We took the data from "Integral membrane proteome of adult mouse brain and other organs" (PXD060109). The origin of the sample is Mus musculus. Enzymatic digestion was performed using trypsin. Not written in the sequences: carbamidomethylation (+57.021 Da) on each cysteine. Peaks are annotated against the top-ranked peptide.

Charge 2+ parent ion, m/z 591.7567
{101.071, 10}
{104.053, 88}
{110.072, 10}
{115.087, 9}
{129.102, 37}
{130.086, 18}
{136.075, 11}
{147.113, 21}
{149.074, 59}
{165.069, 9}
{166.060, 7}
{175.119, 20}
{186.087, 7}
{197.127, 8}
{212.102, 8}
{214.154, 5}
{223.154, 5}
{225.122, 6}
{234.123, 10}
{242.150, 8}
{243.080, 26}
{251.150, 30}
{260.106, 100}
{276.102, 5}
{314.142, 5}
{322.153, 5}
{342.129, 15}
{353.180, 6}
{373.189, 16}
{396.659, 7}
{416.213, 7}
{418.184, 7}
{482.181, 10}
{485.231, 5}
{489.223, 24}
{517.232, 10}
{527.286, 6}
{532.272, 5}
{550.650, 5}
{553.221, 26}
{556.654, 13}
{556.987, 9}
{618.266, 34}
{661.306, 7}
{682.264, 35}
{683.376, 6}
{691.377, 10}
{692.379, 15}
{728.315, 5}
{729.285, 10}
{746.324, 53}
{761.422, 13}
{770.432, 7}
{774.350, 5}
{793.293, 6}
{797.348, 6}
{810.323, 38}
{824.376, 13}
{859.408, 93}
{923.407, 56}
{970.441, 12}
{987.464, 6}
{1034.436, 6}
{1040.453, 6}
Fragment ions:
101.071 → imm Q
104.053 → imm M
175.119 → y1
243.080 → b2-NH3
260.106 → b2
322.153 → y2
373.189 → b3
396.659 → y6-H2O++
418.184 → y3-CH4SO
482.181 → y3
489.223 → y4-CH4SO
517.232 → y8-H2O++
553.221 → y4
618.266 → y5-CH4SO
682.264 → y5
746.324 → y6-CH4SO
793.293 → y6-NH3
810.323 → y6
859.408 → y7-CH4SO
923.407 → y7
987.464 → y8-CH4SO
1034.436 → y8-NH3
Ranked matches:
* MQLQEACM[Oxidation]R, probability 0.99
Elemental formula: C45H79N15O16S3; Monoisotopic mass: 1181.4991 Da; Precursor mass error: -0.2 ppm; Cleavages seen: 7 of 8; Protein match: Tripartite motif-containing protein 72 (Trim72, Q1XH17); Measured neutral mass: 1181.499 Da